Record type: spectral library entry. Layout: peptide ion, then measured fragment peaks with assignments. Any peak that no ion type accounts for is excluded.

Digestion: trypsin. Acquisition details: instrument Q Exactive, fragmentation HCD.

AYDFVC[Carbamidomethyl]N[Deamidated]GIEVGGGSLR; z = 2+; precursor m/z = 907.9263
350.134 ... 100 <b3>
136.076 ... 73 <imm Y>
1219.572 ... 52 <y12>
235.107 ... 45 <b2>
207.113 ... 40 <a2>
944.515 ... 39 <y10>
546.299 ... 32 <y6>
1059.542 ... 32 <y11>
774.411 ... 25 <y8>
645.368 ... 23 <y7>
263.103 ... 22 <internal-DF>
469.208 ... 20 <a4>
175.119 ... 18 <y1>
279.097 ... 17 <internal-YD>
362.171 ... 16 <internal-DFV>
219.149 ... 9 <internal-FV-CO>
1319.640 ... 9 <y13 isotope>
497.203 ... 9 <b4>
887.495 ... 8 <y9>
201.123 ... 8 <internal-SL>
610.289 ... 8 <y12(2+)>
489.277 ... 8 <y5>
1203.553 ... 7 <y12-NH3 isotope>
1318.648 ... 7 <y13>
229.118 ... 7 <internal-EV>
247.144 ... 7 <internal-FV>
171.113 ... 6 <internal-GI>
143.118 ... 6 <internal-GI-CO>
173.128 ... 6 <internal-SL-CO>
1202.556 ... 6 <y12-NH3>
133.043 ... 6 <imm C(cam)>
529.273 ... 6 <y6-NH3>
426.166 ... 5 <internal-YDF>
286.139 ... 3 <internal-N[Deamidated]GI>
Confidence: confident